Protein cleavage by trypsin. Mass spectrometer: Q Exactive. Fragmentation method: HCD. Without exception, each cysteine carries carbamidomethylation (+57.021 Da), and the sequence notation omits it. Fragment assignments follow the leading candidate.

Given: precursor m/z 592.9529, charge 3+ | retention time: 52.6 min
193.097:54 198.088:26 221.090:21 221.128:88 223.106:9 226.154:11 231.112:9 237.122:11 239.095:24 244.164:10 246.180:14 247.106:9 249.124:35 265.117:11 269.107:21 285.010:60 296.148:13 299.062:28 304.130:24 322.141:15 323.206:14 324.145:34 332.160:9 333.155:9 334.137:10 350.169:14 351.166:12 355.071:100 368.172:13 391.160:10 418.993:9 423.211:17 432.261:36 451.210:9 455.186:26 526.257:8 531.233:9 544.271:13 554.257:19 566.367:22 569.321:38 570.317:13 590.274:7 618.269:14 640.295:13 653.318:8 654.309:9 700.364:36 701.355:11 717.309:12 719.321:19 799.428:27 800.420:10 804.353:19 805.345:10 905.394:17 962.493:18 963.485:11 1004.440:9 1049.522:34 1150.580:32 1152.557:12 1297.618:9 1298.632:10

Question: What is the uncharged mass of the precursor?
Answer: Take the m/z, subtract 1.00728, multiply what remains by 3, and you get 1775.837 Da.

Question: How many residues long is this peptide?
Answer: It has 15 residues.

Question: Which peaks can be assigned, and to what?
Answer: 246.180 [y2 +VK] | 432.261 [y3 +W] | 569.321 [y4 +H] | 700.364 [y5 +M] | 799.428 [y6 +V] | 962.493 [y7 +Y] | 1049.522 [y8 +S] | 1150.580 [y9 +T] | 1297.618 [y10 +F] | 198.088 [b3-H2O] | 304.130 [internal GYT-H2O] | 322.141 [internal GYT] | 332.160 [internal TFT-H2O] | 350.169 [internal TFT] | 423.211 [internal HWV] | 455.186 [internal MHW] | 554.257 [internal VMHW] | 1298.632 [y10+i]

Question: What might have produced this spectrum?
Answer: ASGYTFTSYVMHWVK, 99%

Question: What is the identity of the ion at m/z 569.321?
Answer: For m/z 569.321, the assignment is y4: the last 4 residues (HWVK), charge 1+.

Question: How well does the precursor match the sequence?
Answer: We calculate m/z 592.9520, so the error is +1.5 ppm.